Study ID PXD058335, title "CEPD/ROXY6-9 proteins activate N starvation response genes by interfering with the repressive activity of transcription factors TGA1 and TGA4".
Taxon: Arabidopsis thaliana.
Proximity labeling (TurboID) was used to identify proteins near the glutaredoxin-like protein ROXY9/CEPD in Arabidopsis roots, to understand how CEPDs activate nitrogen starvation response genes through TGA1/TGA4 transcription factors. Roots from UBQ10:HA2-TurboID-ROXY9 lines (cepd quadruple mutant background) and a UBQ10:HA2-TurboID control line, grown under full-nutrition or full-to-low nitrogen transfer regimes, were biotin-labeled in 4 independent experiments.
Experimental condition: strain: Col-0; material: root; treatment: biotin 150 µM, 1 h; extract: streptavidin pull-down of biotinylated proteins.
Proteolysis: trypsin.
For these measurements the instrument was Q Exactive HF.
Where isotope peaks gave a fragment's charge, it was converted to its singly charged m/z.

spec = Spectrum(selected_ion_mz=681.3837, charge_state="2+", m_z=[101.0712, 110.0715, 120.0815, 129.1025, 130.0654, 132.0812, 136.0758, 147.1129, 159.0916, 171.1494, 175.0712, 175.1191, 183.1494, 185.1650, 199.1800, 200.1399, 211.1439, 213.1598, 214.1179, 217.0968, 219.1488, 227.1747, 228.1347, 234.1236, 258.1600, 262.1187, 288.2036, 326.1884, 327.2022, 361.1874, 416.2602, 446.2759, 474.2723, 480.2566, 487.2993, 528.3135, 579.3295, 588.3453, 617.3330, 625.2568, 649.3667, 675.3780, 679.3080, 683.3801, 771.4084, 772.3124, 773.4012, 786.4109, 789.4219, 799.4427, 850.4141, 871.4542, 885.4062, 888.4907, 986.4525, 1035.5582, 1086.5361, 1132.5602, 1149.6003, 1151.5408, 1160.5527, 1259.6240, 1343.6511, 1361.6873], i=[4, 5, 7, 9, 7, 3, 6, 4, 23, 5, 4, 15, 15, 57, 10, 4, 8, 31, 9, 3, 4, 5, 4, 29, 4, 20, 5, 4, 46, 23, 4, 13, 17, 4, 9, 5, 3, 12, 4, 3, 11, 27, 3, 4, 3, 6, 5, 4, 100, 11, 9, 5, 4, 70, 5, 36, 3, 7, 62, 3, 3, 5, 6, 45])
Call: LVNFVNSTAQIR (very high)
Mods: none
Precursor error: +4.8 ppm
Share of listed intensity explained: 68%
Stretches of unproven order: L1-V2
Identified fragments: {"101.07": "Q immonium", "120.08": "F immonium", "175.12": "y1", "185.17": "a2", "213.16": "b2", "214.12": "int(VN)", "234.12": "int(NF-CO)", "262.12": "int(NF)", "288.20": "y2", "327.20": "b3", "361.19": "int(VNF)", "416.26": "y3", "446.28": "a4", "474.27": "b4", "487.30": "y4", "588.35": "y5", "675.38": "y6", "771.41": "y7-H2O", "789.42": "y7", "888.49": "y8", "1035.56": "y9", "1149.60": "y10"}